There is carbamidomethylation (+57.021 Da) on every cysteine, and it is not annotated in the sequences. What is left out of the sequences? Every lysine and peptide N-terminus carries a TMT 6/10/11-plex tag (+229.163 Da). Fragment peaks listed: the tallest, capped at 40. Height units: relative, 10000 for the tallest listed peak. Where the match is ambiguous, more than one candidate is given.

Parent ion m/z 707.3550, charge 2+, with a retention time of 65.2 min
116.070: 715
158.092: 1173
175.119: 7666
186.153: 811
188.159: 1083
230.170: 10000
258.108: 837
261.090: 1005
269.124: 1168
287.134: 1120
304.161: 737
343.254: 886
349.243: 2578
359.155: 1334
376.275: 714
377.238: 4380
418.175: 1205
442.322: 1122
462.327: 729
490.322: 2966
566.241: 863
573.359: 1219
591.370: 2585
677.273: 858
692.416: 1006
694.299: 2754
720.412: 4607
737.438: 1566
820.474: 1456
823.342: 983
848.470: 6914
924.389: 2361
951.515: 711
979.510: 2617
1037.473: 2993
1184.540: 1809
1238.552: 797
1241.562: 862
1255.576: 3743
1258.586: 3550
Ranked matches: {"FLTEQMMER": "99%"}
Molecular formula: C58[13C]4H101N14[15N]O18S2
Calculated monoisotopic mass: 1412.6995 Da
Precursor mass error: -2.9 ppm
Intensity explained: 78%
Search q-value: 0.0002
Residues whose order the peaks leave open: none
Peak identities: y1+ 175.12; y2+ 304.16; y4+ 566.24; y5+ 694.30; y6+ 823.34; y7+ 924.39; y8+ 1037.47; b1+ 377.24; b2+ 490.32; b3+ 591.37; b4+ 720.41; b5+ 848.47; b6+ 979.51; y1-NH3+ 158.09; y2-NH3+ 287.13; y3-NH3+ 418.18; y5-NH3+ 677.27; b3-H2O+ 573.36; a1+ 349.24; a2+ 462.33; a4+ 692.42; a5+ 820.47; a6+ 951.52; internal EQ 258.11; internal ME 261.09; internal TEQ 359.16; cleaved tag 230.17

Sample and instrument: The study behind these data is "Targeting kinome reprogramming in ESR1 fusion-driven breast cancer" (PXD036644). The study's record names Homo sapiens and Mus musculus. Cryo-pulverized tumors lysed in 8M urea, LysC/trypsin digested, TMT11 labelled, high-pH RP fractionated (96 to 25 fractions); Fe-NTA phosphopeptide enrichment; Easy-nLC 1200 with Orbitrap Fusion Lumos, HCD. Conditions of this sample: material: patient-derived xenograft tumor; clinical group: ER-positive breast cancer; fraction: 04. Protease: trypsin. The spectra were recorded with HCD fragmentation.